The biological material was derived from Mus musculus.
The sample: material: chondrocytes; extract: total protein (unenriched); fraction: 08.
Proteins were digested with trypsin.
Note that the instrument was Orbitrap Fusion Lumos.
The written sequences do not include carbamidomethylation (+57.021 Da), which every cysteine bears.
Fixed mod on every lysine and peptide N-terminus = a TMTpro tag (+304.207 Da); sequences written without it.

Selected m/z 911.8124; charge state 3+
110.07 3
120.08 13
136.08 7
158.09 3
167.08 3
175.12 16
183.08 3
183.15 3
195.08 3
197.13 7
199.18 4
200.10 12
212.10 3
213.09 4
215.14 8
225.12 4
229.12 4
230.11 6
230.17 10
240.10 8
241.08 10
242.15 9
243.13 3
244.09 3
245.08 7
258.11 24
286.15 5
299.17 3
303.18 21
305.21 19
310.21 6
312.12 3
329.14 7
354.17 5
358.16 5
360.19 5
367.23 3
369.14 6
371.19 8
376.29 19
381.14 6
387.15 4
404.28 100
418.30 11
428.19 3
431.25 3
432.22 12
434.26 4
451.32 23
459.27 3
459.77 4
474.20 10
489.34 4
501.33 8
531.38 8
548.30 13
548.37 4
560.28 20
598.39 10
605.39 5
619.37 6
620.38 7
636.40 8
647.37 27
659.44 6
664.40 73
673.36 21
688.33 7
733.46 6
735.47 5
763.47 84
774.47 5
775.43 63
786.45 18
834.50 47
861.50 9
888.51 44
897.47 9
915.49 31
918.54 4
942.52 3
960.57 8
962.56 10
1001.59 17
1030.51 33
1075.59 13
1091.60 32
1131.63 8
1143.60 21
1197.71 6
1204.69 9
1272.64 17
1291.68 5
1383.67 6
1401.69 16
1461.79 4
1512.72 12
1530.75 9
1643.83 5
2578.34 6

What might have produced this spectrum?
VPYVAQEIQEEIDELLQEQR
How sure: 0.99

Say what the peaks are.
136.08 [imm Y]; 158.09 [y1-NH3]; 175.12 [y1]; 200.10 [int. AQ]; 215.14 [int. EI-CO]; 225.12 [int. EI-H2O]; 229.12 [int. ID]; 230.11 [int. QE-CO]; 240.10 [int. QE-H2O]; 242.15 [int. IQ]; 243.13 [int. EI]; 245.08 [int. DE]; 258.11 [int. QE]; 286.15 [y2-NH3]; 299.17 [int. VAQ]; 303.18 [y2]; 305.21 [whole tag]; 329.14 [int. AQE]; 358.16 [int. EID]; 360.19 [int. PYV]; 369.14 [int. QEE-H2O]; 371.19 [int. QEI]; 376.29 [a1]; 387.15 [int. QEE]; 404.28 [b1]; 432.22 [y3]; 501.33 [b2]; 560.28 [y4]; 636.40 [a3]; 664.40 [b3]; 673.36 [y5]; 688.33 [int. PYVAQE]; 735.47 [a4]; 763.47 [b4]; 786.45 [y6]; 834.50 [b5]; 897.47 [y7-H2O]; 915.49 [y7]; 962.56 [b6]; 1030.51 [y8]; 1091.60 [b7]; 1143.60 [y9]; 1204.69 [b8]; 1272.64 [y10]; 1383.67 [y11-H2O]; 1401.69 [y11]; 1461.79 [b10]; 1512.72 [y12-NH3]

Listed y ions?
y1, y2, y3, y4, y5, y6, y7, y8, y9, y10 and y11.

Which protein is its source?
Amyloid beta precursor like protein 2 (Aplp2, Q06335), residues 494 to 513 (shared; other genes: 1).

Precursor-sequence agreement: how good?
Taking 911.8137 as the calculated m/z, the error equals -1.4 ppm.

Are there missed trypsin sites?
Missed cleavages: none.